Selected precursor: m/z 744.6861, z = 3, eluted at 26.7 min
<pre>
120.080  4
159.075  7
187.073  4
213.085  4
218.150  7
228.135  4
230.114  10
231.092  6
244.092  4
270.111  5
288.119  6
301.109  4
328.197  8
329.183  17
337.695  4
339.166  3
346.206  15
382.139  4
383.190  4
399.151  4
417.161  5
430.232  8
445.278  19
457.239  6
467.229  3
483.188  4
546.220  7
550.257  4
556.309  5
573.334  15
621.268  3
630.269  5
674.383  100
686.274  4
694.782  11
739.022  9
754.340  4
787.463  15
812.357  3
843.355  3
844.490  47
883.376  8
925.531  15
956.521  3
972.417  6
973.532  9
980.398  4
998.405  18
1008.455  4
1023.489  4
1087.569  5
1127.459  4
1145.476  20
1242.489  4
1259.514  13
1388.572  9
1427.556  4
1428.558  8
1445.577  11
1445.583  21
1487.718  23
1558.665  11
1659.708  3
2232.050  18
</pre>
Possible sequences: {"DATEVTHEDFNEGITQVQAK": "secure, 99%"}
PTMs: none
Elemental formula: C94H146N26O37
Calculated mass: 2231.0342 Da
Intensity explained: 80%
Backbone bonds with an ion: 15 of 19
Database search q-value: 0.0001
Measured neutral mass: 2231.036 Da
Peak labels:
120.080 imm. F
159.075 a2
187.073 b2
218.150 y2
228.135 int(QV)
230.114 int(TQ)
244.092 int(NE)
270.111 b3-H2O
288.119 b3
328.197 y3-H2O
329.183 y3-NH3
337.695 y6^2+
346.206 y3
382.139 int(HED)
399.151 b4-H2O
417.161 b4
445.278 y4
457.239 int(TQVQ)
556.309 y5-NH3
573.334 y5
630.269 b11^2+
674.383 y6
686.274 b12-NH3^2+
694.782 b12^2+
754.340 b7
787.463 y7
844.490 y8
883.376 b8
973.532 y9
980.398 b9-H2O
998.405 b9
1023.489 y18^2+
1087.569 y10
1127.459 b10-H2O
1145.476 b10
1242.489 b11-NH3
1259.514 b11
1388.572 b12
1427.556 b13-H2O
1428.558 b13-NH3
1445.583 b13
1558.665 b14
1659.708 b15
2232.050 prec

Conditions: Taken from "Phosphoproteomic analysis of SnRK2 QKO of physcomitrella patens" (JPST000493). Sample details: organism: Physcomitrella patens. Protease used: trypsin. MS instrument: TripleTOF 5600.